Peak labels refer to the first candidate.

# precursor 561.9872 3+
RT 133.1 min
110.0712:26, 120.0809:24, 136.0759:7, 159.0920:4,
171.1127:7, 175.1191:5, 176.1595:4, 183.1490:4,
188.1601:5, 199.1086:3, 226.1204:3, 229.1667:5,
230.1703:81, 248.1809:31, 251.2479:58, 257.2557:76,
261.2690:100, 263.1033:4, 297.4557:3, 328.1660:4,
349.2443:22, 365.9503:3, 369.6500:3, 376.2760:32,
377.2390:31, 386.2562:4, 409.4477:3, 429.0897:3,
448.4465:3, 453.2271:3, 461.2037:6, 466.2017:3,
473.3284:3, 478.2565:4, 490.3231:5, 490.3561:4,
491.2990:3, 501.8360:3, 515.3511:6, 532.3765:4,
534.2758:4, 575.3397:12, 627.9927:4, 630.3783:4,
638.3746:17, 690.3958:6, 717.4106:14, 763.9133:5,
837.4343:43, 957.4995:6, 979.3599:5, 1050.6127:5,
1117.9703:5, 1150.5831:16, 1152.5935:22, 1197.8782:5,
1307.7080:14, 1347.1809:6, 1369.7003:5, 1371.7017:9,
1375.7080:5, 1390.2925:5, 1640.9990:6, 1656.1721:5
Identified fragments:
* 376.2760 = y1
* 532.3765 = y2
* 1307.7080 = y9
* 377.2390 = b1
* 575.3397 = b3
* 837.4343 = b5
* 515.3511 = y2-NH3
* 630.3783 = y3-NH3
* 717.4106 = y4-NH3
* 349.2443 = a1
* 461.2037 = int(PTFD)
* 120.0809 = immonium F
* 230.1703 = cleaved tag
Candidates:
1. [+229.1629]-FPTFDLSDRK[+229.1629] (confidence 98%)
Monoisotopic mass: 1682.9398 Da; Precursor mass error: +0.0 ppm; Explained intensity: 35%; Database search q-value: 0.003; From protein: Protein DEK (MGAL_10B037649, A0A8B6DCF7); Protein's organism: Mytilus galloprovincialis; Neutral mass: 1682.940 Da; Order not shown by the fragments: P2-T3, F4-D5, L6-D8

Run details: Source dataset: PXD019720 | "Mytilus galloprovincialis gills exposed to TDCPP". Sample species: Mytilus galloprovincialis. Sample conditions: run type: fraction series; material: gills; mixed conditions: control, solvent control (acetone) and TDCPP 10 µg/L at 7 and 28 days; extract: high pH reversed-phase peptide fraction; fraction: fraction 7. The digestion used trypsin. Data were collected on LTQ Orbitrap Elite.